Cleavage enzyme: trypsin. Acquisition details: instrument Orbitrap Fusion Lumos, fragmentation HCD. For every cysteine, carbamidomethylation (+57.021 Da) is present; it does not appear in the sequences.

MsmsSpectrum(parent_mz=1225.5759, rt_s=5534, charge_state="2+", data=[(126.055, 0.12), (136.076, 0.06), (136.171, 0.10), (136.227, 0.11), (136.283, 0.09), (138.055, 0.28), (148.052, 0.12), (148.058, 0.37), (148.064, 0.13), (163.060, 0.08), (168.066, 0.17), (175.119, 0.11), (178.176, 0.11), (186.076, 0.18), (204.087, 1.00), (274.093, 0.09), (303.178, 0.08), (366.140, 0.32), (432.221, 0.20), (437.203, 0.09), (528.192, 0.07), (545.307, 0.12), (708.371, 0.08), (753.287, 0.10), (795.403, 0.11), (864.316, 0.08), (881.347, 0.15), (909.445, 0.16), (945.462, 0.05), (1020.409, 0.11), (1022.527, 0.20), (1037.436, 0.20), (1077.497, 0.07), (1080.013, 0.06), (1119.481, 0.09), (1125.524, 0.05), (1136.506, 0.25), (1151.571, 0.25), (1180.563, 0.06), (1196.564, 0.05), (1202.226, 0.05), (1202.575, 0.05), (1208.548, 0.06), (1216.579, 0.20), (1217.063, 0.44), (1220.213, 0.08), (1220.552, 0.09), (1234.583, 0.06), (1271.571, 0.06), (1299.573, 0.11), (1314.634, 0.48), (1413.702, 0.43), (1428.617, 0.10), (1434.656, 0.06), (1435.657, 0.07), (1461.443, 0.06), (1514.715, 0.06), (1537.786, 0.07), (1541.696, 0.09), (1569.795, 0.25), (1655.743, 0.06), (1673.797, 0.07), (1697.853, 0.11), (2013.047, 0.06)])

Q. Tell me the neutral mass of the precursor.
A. Applying (m/z − 1.00728) × 2 yields 2449.137 Da.

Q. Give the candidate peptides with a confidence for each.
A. {"YQDTNMQGVVYELNSYIEQR": "99%"}

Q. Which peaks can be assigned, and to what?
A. 175.119 is y1, 303.178 is y2, 432.221 is y3, 545.307 is y4, 708.371 is y5, 795.403 is y6, 909.445 is y7, 1022.527 is y8, 1151.571 is y9, 1314.634 is y10, 1413.702 is y11, 1569.795 is y13, 1697.853 is y14, 1080.013 is y18++, 753.287 is b6, 881.347 is b7, 1037.436 is b9, 1136.506 is b10, 1299.573 is b11, 1428.617 is b12, 1541.696 is b13, 1655.743 is b14, 864.316 is b7-NH3, 1020.409 is b9-NH3, 1119.481 is b10-NH3, 1271.571 is a11, 1217.063 is p-NH3++, 136.076 is imm(Y)

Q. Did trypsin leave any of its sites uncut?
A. None.

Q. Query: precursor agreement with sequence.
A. Error in ppm: +6.2 (calculated m/z 1225.5683).